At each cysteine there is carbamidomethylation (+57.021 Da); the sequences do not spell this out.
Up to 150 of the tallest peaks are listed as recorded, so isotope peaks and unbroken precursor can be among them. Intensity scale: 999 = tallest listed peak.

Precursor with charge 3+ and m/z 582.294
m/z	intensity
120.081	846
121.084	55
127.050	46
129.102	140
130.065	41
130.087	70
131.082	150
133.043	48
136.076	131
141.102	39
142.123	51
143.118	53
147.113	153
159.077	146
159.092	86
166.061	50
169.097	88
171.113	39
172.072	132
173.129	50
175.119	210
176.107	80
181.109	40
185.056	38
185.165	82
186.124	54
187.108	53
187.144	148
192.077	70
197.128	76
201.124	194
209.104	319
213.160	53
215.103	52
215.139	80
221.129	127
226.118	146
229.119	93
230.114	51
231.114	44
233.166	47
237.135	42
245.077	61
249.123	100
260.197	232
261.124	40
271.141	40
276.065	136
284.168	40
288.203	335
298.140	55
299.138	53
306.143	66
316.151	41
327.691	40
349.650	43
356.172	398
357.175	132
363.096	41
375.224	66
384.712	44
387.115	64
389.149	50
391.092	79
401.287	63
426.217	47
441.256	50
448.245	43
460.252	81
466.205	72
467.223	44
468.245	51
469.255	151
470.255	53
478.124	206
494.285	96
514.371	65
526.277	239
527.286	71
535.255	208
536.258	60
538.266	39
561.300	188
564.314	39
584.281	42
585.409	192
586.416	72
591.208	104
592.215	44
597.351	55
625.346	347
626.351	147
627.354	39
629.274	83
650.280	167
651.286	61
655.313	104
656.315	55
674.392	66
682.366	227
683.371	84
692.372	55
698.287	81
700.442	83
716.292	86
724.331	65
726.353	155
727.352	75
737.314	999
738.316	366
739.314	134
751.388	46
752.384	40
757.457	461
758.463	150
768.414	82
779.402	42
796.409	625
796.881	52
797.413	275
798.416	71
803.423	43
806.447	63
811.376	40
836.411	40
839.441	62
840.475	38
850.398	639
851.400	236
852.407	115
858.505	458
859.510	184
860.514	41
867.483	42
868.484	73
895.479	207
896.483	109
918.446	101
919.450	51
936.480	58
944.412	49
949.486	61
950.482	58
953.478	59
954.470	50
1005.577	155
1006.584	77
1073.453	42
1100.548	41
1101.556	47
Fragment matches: y6 = 737.314, F immonium = 120.081, y7 = 850.398, b8 = 796.409, b3 = 356.172, y6 iso1 = 738.316, b6 = 625.346, b2 = 209.104, b8 iso1 = 797.413, b5 = 526.277, y7 iso1 = 851.400, y2 = 260.197, b7 = 682.366, y4 = 535.255, b9 = 895.479, internal SDCD = 478.124, internal LS = 201.124, y5 = 650.280, y1 = 147.113, b4 = 469.255, b6 iso1 = 626.351, y1-H2O = 129.102, internal DC = 276.065, y6 iso2 = 739.314, b3 iso1 = 357.175, internal GN = 172.072, y7 iso2 = 852.407, b9 iso1 = 896.483, internal DL = 229.119, b7 iso1 = 683.371, a8 = 768.414, internal VL-CO = 185.165, internal DCD = 391.092, b8 iso2 = 798.416, y1-NH3 = 130.087, y3 = 375.224, y5 iso1 = 651.286, y4 iso1 = 536.258, internal LSD-H2O = 298.140, a6 = 597.351, F immonium iso1 = 121.084, b4 iso1 = 470.255, internal IG-CO = 143.118, internal VL = 213.160, internal LS-CO = 173.129, internal CDL = 389.149, C(cam) immonium = 133.043, b9++ = 448.245, a9 = 867.483, internal SDC = 363.096, internal LSD = 316.151, internal VGN = 271.141, a2 = 181.109, internal IG = 171.113, b6 iso2 = 627.354
Peptide call: AHFIGVGNVLSDCDLK (confidence 0.98)
Modified residues: only the fixed ones | Molecular formula: C76H121N21O24S | Calculated mass: 1743.8614 Da | Explained intensity: 55% | Backbone bonds with an ion: 14 of 15 | Order not shown by the fragments: A1-H2

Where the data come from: Digestion: trypsin. The data were collected using HCD fragmentation.